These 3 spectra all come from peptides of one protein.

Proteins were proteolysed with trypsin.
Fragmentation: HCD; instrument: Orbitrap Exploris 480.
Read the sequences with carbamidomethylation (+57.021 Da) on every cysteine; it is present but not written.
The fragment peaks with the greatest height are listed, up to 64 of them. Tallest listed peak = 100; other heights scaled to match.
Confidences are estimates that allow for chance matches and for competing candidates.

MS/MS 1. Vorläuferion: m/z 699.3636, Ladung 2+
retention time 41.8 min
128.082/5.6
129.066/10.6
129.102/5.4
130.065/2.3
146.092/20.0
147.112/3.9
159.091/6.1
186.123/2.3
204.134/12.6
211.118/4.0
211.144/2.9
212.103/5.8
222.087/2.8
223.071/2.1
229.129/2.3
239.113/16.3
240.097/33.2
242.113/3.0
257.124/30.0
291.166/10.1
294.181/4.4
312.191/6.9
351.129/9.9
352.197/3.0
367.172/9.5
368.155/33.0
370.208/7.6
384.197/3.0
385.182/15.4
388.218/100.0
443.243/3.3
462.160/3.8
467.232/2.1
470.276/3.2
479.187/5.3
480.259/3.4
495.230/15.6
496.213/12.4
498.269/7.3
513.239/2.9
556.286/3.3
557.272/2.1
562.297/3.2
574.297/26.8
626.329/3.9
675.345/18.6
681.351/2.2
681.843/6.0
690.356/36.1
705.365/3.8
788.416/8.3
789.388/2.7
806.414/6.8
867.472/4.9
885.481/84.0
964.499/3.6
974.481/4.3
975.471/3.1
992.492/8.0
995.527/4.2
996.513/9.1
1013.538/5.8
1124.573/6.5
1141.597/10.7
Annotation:
129.102: y1-H2O+
147.112: y1+
159.091: imm(W)
186.123: y2-H2O+
204.134: y2+
211.144: int. PL
229.129: a2+
239.113: b2-H2O+
240.097: b2-NH3+
242.113: int. PSG
257.124: b2+
291.166: y3+
294.181: int. PLT-H2O
312.191: int. PLT
367.172: b3-H2O+
368.155: b3-NH3+
370.208: y4-H2O+
385.182: b3+
388.218: y4+
443.243: y8++
495.230: b4-H2O+
496.213: b4-NH3+
498.269: y9-H2O++
513.239: b4+
556.286: y5-H2O+
557.272: y5-NH3+
562.297: y10-H2O++
574.297: y5+
626.329: y11-H2O++
675.345: y6+
690.356: precursor-H2O++
705.365: b6-H2O+
806.414: b7-H2O+
867.472: y8-H2O+
885.481: y8+
992.492: b8-H2O+
995.527: y9-H2O+
996.513: y9-NH3+
1013.538: y9+
1124.573: y10-NH3+
1141.597: y10+
Putative IDs:
#1 QQQQPLTWPSGK	99%

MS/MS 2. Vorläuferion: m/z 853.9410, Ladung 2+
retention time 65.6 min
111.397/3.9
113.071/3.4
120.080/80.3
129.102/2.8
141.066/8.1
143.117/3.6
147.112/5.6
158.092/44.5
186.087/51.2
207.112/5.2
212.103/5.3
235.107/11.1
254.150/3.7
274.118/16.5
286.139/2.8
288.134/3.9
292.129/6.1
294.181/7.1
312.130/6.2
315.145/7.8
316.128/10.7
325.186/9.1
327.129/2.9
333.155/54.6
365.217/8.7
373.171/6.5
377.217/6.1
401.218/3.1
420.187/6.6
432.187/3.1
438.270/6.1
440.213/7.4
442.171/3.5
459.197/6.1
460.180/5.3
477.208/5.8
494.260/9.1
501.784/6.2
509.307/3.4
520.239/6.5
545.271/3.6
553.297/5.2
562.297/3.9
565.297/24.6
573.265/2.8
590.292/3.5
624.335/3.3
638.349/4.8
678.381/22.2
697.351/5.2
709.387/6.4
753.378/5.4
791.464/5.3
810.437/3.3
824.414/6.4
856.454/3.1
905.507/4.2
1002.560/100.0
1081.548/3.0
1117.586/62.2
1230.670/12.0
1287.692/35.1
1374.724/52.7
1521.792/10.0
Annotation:
120.080: imm(F)
129.102: y1-H2O+
147.112: y1+
158.092: a2+
186.087: b2+
207.112: int. FS-CO
212.103: int. PN
235.107: int. FS
274.118: int. FSG-H2O
286.139: int. GID
292.129: int. FSG
294.181: y2+
315.145: b3-H2O+
316.128: b3-NH3+
325.186: int. PNI
327.129: int. DPN
333.155: b3+
365.217: y3+
373.171: int. SGID
420.187: b4+
438.270: int. PNII
440.213: int. IDPN
459.197: b5-H2O+
460.180: b5-NH3+
477.208: b5+
494.260: y4+
501.784: y9++
509.307: int. PNIIA
562.297: a6+
565.297: y5+
573.265: b6-NH3+
590.292: b6+
638.349: int. PNIIAE
678.381: y6+
791.464: y7+
905.507: y8+
1002.560: y9+
1117.586: y10+
1230.670: y11+
1287.692: y12+
1374.724: y13+
1521.792: y14+
Putative IDs:
#1 NAFSGIDPNIIAEAFK	99%

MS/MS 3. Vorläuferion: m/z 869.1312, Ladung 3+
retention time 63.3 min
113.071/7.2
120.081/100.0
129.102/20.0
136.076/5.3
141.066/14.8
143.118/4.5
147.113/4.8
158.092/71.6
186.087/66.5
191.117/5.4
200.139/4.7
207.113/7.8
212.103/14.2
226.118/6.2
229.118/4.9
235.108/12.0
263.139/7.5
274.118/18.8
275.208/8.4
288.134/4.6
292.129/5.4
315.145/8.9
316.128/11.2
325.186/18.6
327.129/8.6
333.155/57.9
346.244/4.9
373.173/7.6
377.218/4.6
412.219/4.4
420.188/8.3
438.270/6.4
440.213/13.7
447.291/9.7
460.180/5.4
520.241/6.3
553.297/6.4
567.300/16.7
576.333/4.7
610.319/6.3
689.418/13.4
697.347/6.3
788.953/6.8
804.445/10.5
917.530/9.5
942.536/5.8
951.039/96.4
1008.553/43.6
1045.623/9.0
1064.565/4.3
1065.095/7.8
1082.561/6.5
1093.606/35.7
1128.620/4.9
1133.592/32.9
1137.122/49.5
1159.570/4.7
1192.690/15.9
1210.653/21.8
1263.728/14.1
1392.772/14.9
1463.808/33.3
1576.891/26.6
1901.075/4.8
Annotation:
120.081: imm(F)
129.102: y1-H2O+
147.113: y1+
158.092: a2+
186.087: b2+
200.139: int. AK
207.113: int. FS-CO
212.103: int. PN
229.118: int. ID
235.108: int. FS
274.118: int. FSG-H2O
275.208: y2+
292.129: int. FSG
315.145: b3-H2O+
316.128: b3-NH3+
325.186: int. PNI
327.129: int. DPN
333.155: b3+
346.244: y3+
373.173: int. SGID
420.188: b4+
438.270: int. PNII
440.213: int. IDPN
447.291: y4+
460.180: b5-NH3+
576.333: y5+
689.418: y6+
788.953: y14++
804.445: y7+
917.530: y8+
951.039: y17++
1008.553: y18++
1045.623: y9+
1065.095: y19++
1093.606: y20++
1137.122: y21++
1192.690: y10+
1210.653: y22++
1263.728: y11+
1392.772: y12+
1463.808: y13+
1576.891: y14+
1901.075: y17+
Putative IDs:
#1 NAFSGIDPNIIAEAFKIDIETAKK	99%

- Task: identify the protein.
  11S globulin (BnaC08g43570D, A0A078FAN5, Brassica napus).

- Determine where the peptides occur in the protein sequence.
  QQQQPLTWPSGK (197-208), NAFSGIDPNIIAEAFK (209-224), NAFSGIDPNIIAEAFKIDIETAKK (209-232).

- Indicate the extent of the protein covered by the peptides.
  36 of its 446 residues (8%).